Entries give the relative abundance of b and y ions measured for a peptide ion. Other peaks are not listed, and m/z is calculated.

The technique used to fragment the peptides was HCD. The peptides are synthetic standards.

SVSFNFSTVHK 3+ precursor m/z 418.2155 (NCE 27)
-----
147.113 0.16 (y1)
187.108 0.55 (b2)
274.140 0.05 (b3)
284.172 0.59 (y2)
359.698 0.05 (y6^2)
383.240 0.14 (y3)
416.719 0.23 (y7^2)
484.288 0.30 (y4)
490.253 0.18 (y8^2)
533.769 0.39 (y9^2)
535.251 0.02 (b5)
571.320 0.77 (y5)
718.388 0.59 (y6)
832.431 1.00 (y7)
-----

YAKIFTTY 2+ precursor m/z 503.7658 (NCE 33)
-----
182.081 1.00 (y1)
235.108 0.14 (b2)
283.129 0.39 (y2)
363.203 0.10 (b3)
384.177 0.02 (y3)
476.287 0.16 (b4)
531.245 0.02 (y4)
623.355 0.11 (b5)
724.403 0.13 (b6)
772.424 0.16 (y6)
825.451 0.11 (b7)
843.461 0.09 (y7)
-----

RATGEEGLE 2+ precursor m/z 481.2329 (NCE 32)
-----
148.060 0.45 (y1)
261.145 0.07 (y2)
318.166 0.01 (y3)
322.654 0.04 (b6^2)
329.193 0.01 (b3)
351.164 0.02 (b7^2)
386.215 0.03 (b4)
515.257 0.17 (b5)
644.300 0.08 (b6)
701.321 1.00 (b7)
814.405 0.30 (b8)
-----

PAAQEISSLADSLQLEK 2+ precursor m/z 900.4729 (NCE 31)
-----
147.113 0.14 (y1)
169.097 0.47 (b2)
240.134 0.55 (b3)
276.155 0.12 (y2)
368.193 0.51 (b4)
389.239 0.21 (y3)
497.235 0.73 (b5)
517.298 0.23 (y4)
610.320 0.39 (b6)
630.382 0.11 (y5)
697.352 0.13 (b7)
717.414 0.32 (y6)
784.384 0.10 (b8)
832.441 0.25 (y7)
897.468 0.09 (b9)
903.478 0.49 (y8)
968.505 0.03 (b10)
1016.562 0.24 (y9)
1083.532 0.06 (b11)
1103.594 0.40 (y10)
1170.564 0.03 (b12)
1190.626 1.00 (y11)
1303.710 0.43 (y12)
1432.753 0.31 (y13)
1560.812 0.06 (y14)
1631.849 0.06 (y15)
-----